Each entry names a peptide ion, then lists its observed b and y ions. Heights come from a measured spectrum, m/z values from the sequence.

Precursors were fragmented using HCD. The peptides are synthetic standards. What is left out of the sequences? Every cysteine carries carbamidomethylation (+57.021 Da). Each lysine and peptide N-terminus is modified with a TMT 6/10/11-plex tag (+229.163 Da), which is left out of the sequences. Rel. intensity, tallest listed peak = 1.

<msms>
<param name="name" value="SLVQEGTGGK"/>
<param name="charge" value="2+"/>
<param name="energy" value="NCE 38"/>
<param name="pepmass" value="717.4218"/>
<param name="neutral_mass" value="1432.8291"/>
<mass>317.202 376.276 430.286 433.297 490.319 529.355 591.366 648.388 657.413 777.430 786.456 843.477 905.489 944.525 1001.547 1004.557 1058.568 1117.641</mass>
<ab>0.74 0.20 1.00 0.18 0.45 0.83 0.17 0.79 0.43 0.46 0.36 0.12 0.46 0.10 0.07 0.29 0.06 0.11</ab>
<annotation>"b1" "y1" "b2" "y2" "y3" "b3" "y4" "y5" "b4" "y6" "b5" "b6" "y7" "b7" "b8" "y8" "b9" "y9"</annotation>
</msms>

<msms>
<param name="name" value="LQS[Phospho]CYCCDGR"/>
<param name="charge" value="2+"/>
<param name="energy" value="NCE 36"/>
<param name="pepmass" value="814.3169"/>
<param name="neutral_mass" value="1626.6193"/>
<mass>175.119 232.140 343.254 347.167 471.313 507.198 667.229 830.292 990.323</mass>
<ab>0.20 1.00 0.29 0.04 0.14 0.06 0.05 0.04 0.06</ab>
<annotation>"y1" "y2" "b1" "y3" "b2" "y4" "y5" "y6" "y7"</annotation>
</msms>

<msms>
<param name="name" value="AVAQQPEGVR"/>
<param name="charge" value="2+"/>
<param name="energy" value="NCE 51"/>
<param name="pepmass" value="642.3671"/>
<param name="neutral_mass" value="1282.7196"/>
<mass>175.119 274.187 301.207 331.209 400.276 460.251 471.313 557.304 599.371 685.363 727.430 813.421 884.458 983.527</mass>
<ab>0.90 0.04 1.00 0.38 0.86 0.02 0.82 0.21 0.43 0.02 0.11 0.02 0.04 0.02</ab>
<annotation>"y1" "y2" "b1" "y3" "b2" "y4" "b3" "y5" "b4" "y6" "b5" "y7" "y8" "y9"</annotation>
</msms>

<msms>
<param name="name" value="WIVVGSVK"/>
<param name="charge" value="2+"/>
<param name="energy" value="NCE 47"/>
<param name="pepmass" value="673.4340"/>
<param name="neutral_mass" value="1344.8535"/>
<mass>376.276 416.250 475.344 529.334 562.376 619.398 628.402 718.466 727.470 784.492 817.534 871.524 930.619</mass>
<ab>0.42 1.00 0.12 0.58 0.09 0.27 0.32 0.17 0.07 0.06 0.09 0.03 0.03</ab>
<annotation>"y1" "b1" "y2" "b2" "y3" "y4" "b3" "y5" "b4" "b5" "y6" "b6" "y7"</annotation>
</msms>